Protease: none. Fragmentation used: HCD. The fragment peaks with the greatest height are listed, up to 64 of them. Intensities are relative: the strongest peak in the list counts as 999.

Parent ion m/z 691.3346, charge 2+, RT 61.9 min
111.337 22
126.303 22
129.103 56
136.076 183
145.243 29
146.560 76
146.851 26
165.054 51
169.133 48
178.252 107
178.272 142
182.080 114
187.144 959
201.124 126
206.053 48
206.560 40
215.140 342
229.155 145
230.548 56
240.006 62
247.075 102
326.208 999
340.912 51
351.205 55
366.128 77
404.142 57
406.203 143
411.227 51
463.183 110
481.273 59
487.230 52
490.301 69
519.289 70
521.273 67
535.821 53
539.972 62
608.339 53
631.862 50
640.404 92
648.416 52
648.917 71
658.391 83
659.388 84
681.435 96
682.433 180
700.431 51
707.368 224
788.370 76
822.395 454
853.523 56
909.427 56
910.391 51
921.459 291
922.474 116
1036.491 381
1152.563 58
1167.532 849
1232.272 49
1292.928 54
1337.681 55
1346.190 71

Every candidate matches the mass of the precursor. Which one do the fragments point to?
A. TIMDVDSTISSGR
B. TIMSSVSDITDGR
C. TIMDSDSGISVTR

A, TIMDVDSTISSGR. Series b and y, matched ions: 8 for A, 3 for B and 4 for C.

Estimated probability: 99%
Matched peaks:
* 187.144 = a2
* 201.124 = int IS
* 215.140 = b2
* 247.075 = int MD
* 406.203 = y4
* 519.289 = y5
* 707.368 = y7
* 822.395 = y8
* 921.459 = y9
* 1036.491 = y10
* 1167.532 = y11